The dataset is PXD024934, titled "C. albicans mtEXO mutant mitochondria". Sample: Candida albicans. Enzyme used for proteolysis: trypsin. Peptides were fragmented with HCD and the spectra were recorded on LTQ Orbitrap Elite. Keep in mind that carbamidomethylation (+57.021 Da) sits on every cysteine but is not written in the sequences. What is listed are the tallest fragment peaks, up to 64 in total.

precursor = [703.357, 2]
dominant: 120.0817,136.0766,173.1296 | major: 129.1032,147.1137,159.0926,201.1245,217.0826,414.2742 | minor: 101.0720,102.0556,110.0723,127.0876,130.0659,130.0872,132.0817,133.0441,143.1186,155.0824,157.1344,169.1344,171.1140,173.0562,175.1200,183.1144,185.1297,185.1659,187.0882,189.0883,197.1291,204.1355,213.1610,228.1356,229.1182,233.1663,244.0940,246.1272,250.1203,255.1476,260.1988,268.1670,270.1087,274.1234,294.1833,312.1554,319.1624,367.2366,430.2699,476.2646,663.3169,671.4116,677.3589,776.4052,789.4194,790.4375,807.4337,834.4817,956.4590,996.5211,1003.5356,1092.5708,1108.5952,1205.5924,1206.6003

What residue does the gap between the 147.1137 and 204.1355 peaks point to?
Observed difference: 57.0218. Matching residue: glycine (G). Residue mass: 57.0215.

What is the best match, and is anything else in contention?
SLSDGGLLCALDGK
P(correct): 0.99
Other possibilities: none close

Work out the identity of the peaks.
129.1032 [y1-H2O], 130.0872 [y1-NH3], 133.0441 [immonium C(cam)], 147.1137 [y1], 173.1296 [a2], 183.1144 [b2-H2O], 201.1245 [b2], 204.1355 [y2], 228.1356 [int(GGL)], 319.1624 [y3], 663.3169 [y6], 776.4052 [y7], 956.4590 [b10-H2O], 1003.5356 [y10], 1205.5924 [y12], 1206.6003 [y12 13C]

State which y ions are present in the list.
y1, y2, y3, y6, y7, y10 and y12.